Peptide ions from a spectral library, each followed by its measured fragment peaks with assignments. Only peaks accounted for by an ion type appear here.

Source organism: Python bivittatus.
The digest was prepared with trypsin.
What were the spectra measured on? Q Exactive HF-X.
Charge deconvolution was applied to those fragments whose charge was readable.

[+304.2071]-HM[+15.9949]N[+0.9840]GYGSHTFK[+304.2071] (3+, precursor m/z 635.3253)
110.072 100 imm H
305.214 18 tag ion
414.278 41 a1
442.273 40 b1
451.320 56 y1
525.311 12 b2-CH4SO
598.389 92 y2
640.338 32 b3-CH4SO
697.359 13 b4-CH4SO
699.436 86 y3
818.484 28 y4-H2O
836.495 28 y4
917.443 18 b6-CH4SO
980.548 11 y6
981.443 11 b6
1004.475 23 b7-CH4SO
1050.464 20 b7-H2O
1068.474 16 b7
1141.533 14 b8-CH4SO
1200.632 33 y8
1242.581 11 b9-CH4SO
1315.658 12 y9
1398.696 15 y10-CH4SO
Match confidence: 0.98

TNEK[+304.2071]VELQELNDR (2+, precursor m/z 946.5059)
175.119 17 y1
305.214 2 tag ion
387.162 2 y3-NH3
404.189 2 y3
517.273 6 y4
646.315 2 y5
774.375 3 y6
777.443 5 b4
876.511 4 b5
887.458 7 y7
1005.553 6 b6
1016.500 5 y8
1115.568 4 y9
1118.636 2 b7
1246.697 2 b8
1375.738 3 b9
1547.871 5 y10
1676.913 3 y11
1790.955 2 y12
1892.001 100 precursor
Match confidence: 0.99

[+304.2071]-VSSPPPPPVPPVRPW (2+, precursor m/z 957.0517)
195.113 9 internal PP
305.215 32 tag ion
376.288 45 a1
391.234 9 internal PPPV
404.283 100 b1
488.287 8 internal PPPPV
491.316 55 b2
550.353 27 a3
560.337 43 b3-H2O
578.348 98 b3
585.341 20 internal PPPPPV
657.391 15 b4-H2O
675.401 14 b4
734.400 21 y6-NH3
751.427 67 y6
947.547 8 y8
1044.600 63 y9
1141.653 91 y10
1162.680 12 b9
1238.707 84 y11
1611.956 15 b13
Match confidence: 0.99